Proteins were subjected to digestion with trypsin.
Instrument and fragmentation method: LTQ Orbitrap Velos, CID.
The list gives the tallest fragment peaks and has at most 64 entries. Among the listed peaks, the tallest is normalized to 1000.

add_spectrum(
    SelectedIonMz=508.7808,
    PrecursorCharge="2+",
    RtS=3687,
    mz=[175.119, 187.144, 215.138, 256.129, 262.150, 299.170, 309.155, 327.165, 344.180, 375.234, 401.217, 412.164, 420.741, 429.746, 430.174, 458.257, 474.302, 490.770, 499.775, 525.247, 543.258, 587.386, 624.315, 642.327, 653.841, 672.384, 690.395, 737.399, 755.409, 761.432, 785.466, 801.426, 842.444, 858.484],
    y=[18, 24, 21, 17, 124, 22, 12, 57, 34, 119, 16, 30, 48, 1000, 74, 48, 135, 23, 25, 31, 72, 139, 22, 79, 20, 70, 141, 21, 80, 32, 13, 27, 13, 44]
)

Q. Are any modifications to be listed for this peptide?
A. None to report.

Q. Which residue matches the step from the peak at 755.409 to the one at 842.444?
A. Between the peaks lies a gap of 87.035, matching serine (S), for which the residue mass is 87.032.

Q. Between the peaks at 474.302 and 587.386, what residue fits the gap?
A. The observed gap, 113.084, agrees with the residue mass of leucine or isoleucine (L/I), 113.084.

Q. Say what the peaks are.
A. 175.119 (y1 +R) | 262.150 (y2 +S) | 375.234 (y3 +L) | 474.302 (y4 +V) | 587.386 (y5 +L) | 690.395 (y6 +C) | 761.432 (y7 +A) | 858.484 (y8 +P) | 429.746 (y8^2) | 458.257 (y9^2 +G) | 256.129 (b3 +TGP) | 327.165 (b4 +A) | 430.174 (b5 +C) | 543.258 (b6 +L) | 642.327 (b7 +V) | 755.409 (b8 +L) | 842.444 (b9 +S) | 672.384 (y6-H2O) | 420.741 (y8-H2O^2) | 309.155 (b4-H2O) | 412.164 (b5-H2O) | 525.247 (b6-H2O) | 624.315 (b7-H2O) | 737.399 (b8-H2O) | 299.170 (a4) | 499.775 (parent-H2O^2)

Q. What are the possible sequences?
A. TGPACLVLSR
Confidence: 0.99

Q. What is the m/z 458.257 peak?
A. m/z 458.257 is y9^2: the last 9 residues (GPACLVLSR), charge 2+.

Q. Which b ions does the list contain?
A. b3, b4, b5, b6, b7, b8 and b9.

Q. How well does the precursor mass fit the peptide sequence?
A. The computed m/z is 508.7815; the error is therefore -1.4 ppm.

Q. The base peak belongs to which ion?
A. That's y8^2 at m/z 429.746, in other words the last 8 residues (PACLVLSR), charge 2+.